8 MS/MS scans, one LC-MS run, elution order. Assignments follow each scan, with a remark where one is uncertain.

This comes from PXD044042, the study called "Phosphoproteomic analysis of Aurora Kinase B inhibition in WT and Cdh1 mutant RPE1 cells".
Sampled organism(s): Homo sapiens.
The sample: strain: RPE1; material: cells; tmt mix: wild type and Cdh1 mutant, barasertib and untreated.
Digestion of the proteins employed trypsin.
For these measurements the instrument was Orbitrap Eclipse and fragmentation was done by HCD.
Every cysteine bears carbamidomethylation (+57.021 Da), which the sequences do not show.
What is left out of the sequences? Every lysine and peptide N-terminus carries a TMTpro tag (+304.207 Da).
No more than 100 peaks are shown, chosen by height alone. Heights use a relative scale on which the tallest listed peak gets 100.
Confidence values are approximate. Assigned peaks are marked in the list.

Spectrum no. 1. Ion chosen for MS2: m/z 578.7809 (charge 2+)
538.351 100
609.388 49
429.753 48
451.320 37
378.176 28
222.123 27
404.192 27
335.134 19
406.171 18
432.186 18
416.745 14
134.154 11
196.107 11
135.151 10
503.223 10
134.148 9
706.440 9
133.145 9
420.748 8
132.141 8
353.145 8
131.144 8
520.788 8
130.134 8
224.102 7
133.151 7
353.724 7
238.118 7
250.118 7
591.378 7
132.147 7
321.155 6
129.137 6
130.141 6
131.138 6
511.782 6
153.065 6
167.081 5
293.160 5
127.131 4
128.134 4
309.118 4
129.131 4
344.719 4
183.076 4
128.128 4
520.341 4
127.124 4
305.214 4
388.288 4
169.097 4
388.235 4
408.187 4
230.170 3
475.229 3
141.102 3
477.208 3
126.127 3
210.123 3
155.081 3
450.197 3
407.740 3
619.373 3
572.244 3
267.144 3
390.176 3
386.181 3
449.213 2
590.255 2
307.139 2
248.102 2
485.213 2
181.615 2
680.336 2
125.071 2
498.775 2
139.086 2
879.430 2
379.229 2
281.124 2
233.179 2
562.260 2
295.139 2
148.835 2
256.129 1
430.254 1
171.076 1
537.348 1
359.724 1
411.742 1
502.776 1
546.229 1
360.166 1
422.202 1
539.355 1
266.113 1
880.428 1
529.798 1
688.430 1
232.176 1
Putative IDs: none found

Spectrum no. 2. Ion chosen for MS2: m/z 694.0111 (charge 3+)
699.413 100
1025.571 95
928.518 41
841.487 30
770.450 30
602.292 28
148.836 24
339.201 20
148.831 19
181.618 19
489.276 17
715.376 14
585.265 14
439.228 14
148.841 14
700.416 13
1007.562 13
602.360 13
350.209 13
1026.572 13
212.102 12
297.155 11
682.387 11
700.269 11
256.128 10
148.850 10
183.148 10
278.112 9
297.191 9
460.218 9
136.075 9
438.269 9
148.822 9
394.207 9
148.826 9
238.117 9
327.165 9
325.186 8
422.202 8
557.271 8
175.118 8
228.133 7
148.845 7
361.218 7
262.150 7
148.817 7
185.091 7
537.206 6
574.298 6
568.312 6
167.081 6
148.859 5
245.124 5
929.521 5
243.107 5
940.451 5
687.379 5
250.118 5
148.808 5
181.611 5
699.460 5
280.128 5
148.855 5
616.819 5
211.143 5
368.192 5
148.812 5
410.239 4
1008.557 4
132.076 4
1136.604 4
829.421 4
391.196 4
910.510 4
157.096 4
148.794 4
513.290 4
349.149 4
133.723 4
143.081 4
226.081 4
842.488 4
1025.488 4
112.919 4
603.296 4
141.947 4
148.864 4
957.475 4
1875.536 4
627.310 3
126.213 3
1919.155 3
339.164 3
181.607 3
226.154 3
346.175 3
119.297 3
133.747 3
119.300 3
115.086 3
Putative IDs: unassigned

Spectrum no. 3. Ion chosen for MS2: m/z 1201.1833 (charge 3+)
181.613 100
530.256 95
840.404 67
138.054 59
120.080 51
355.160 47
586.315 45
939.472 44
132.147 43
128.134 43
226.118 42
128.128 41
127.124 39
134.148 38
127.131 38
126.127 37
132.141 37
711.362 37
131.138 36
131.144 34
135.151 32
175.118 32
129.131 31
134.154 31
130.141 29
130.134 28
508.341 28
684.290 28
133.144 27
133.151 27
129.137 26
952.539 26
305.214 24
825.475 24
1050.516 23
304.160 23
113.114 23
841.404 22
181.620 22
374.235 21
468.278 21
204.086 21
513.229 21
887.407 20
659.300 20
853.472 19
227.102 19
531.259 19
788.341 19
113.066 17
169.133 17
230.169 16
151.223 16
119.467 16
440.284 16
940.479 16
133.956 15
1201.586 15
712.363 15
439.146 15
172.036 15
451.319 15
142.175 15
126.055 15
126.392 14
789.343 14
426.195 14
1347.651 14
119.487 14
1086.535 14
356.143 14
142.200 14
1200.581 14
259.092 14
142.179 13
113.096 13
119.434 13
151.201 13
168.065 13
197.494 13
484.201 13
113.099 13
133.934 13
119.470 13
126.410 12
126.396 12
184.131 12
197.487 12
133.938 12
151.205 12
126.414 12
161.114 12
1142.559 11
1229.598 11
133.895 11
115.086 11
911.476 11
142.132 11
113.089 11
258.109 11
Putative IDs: no confident match

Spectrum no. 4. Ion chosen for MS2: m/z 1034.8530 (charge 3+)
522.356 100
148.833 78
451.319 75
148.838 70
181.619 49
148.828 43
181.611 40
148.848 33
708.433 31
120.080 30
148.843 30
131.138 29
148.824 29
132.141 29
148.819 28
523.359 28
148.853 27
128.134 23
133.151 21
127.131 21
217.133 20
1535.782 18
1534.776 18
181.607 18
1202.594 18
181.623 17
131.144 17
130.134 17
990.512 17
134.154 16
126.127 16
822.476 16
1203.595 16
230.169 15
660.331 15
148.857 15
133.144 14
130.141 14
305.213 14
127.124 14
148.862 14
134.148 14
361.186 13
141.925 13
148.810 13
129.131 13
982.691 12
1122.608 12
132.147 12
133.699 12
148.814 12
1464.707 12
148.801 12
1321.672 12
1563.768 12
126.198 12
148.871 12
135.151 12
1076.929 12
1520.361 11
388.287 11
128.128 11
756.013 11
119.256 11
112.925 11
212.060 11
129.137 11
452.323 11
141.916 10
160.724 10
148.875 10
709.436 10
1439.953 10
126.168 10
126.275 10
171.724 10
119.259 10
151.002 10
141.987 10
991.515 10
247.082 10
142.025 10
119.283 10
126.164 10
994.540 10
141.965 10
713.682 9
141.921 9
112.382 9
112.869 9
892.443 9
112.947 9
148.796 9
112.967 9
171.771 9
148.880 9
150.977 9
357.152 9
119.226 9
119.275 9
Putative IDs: unknown

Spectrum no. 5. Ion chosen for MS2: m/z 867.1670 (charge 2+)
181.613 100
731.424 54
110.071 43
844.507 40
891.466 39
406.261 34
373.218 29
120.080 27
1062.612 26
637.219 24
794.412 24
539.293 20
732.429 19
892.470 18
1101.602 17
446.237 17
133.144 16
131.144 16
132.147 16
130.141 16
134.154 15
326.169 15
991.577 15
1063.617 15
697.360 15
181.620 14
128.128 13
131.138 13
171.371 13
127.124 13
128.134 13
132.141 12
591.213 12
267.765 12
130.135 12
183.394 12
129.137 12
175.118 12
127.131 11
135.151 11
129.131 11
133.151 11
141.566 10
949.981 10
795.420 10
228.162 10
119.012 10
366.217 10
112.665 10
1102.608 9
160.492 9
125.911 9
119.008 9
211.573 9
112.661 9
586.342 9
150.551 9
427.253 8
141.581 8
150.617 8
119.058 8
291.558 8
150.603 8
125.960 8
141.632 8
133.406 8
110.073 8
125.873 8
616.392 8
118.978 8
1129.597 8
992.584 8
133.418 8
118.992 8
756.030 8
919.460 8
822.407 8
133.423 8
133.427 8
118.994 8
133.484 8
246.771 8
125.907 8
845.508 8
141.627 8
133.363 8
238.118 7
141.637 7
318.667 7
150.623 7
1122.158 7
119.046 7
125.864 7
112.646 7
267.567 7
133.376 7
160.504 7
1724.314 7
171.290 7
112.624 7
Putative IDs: none found

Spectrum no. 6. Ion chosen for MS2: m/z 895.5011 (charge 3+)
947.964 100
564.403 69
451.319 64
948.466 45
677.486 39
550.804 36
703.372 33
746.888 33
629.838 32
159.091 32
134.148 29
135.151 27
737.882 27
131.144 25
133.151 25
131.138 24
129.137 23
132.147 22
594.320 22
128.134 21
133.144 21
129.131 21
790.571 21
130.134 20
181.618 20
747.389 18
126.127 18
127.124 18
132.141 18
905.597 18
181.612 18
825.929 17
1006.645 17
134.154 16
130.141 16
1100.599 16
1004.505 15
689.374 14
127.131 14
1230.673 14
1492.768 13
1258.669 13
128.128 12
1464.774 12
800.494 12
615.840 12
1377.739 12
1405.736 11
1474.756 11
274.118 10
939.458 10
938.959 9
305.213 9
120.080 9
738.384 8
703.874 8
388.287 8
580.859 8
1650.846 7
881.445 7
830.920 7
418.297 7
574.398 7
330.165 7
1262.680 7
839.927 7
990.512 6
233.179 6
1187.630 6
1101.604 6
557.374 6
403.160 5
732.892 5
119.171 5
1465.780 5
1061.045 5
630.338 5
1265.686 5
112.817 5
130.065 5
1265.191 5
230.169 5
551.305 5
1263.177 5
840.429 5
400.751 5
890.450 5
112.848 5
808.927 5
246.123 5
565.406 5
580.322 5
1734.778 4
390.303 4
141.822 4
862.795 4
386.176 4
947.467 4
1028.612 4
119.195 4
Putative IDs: unidentified

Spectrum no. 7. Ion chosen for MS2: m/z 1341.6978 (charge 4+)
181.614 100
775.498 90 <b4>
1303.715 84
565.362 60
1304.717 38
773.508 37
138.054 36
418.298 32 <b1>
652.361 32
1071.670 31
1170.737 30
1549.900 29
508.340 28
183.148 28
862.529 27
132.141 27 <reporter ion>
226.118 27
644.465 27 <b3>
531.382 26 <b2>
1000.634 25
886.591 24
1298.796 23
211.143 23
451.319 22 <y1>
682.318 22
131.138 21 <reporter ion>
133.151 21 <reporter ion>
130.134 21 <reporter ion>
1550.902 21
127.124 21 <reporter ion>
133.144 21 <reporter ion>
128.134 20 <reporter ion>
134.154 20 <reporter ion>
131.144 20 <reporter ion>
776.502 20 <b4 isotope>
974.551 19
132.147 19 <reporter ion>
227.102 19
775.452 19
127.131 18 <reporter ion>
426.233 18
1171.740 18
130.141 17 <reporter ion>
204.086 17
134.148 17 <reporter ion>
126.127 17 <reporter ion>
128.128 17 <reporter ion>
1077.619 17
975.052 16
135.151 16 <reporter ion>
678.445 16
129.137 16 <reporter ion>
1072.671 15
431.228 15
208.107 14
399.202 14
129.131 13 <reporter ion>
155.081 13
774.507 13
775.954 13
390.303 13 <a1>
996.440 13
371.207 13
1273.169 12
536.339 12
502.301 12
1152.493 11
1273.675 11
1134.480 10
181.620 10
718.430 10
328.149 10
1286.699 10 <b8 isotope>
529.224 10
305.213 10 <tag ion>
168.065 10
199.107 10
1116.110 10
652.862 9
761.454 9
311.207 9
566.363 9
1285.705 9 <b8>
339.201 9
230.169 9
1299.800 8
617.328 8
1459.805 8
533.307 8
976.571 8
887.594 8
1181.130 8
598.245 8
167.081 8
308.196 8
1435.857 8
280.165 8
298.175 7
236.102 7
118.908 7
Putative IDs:
1. ILLMDTFFQIVIYLGETIAQWRKAGYQDMPEY[Phospho]ENFK	20%
2. ILLMDTFFQIVIYLGETIAQWRKAGY[Phospho]QDMPEYENFK	15%
3. ILLMDTFFQIVIY[Phospho]LGETIAQWRKAGYQDMPEYENFK	10%
4. ILLMDT[Phospho]FFQIVIYLGETIAQWRKAGYQDMPEYENFK	5%
5. something unlisted	50%

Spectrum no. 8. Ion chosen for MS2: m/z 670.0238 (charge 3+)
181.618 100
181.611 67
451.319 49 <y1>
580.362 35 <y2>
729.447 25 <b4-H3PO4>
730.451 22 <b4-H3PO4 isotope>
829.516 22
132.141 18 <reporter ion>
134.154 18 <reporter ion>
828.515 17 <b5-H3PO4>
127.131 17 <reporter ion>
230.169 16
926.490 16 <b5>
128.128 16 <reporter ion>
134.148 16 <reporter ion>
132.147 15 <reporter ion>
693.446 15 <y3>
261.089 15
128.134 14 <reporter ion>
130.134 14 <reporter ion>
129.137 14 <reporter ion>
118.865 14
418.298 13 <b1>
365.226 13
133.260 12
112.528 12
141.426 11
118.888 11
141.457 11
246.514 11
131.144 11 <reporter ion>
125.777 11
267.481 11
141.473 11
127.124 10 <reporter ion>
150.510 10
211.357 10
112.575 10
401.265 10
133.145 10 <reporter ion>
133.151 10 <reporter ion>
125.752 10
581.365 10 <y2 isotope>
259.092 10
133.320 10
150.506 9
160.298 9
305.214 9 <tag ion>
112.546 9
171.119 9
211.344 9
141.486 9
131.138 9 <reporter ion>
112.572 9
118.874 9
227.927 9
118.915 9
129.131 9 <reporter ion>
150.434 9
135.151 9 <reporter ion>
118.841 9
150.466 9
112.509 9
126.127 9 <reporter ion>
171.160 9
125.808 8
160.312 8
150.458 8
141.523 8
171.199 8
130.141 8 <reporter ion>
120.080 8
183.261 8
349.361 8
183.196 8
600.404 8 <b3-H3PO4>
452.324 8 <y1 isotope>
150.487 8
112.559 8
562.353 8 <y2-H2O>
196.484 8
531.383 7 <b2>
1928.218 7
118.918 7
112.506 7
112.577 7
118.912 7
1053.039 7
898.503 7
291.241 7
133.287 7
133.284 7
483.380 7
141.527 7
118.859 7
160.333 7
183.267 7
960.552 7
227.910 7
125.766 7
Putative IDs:
1. LLS[Phospho]EVMEELEK	99%
Modifications: phosphorylation on S3 | Calculated mass: 2007.0496 Da | Bonds covered: 6 of 10 | Protein match: Intraflagellar transport protein 57 homolog (IFT57, Q9NWB7)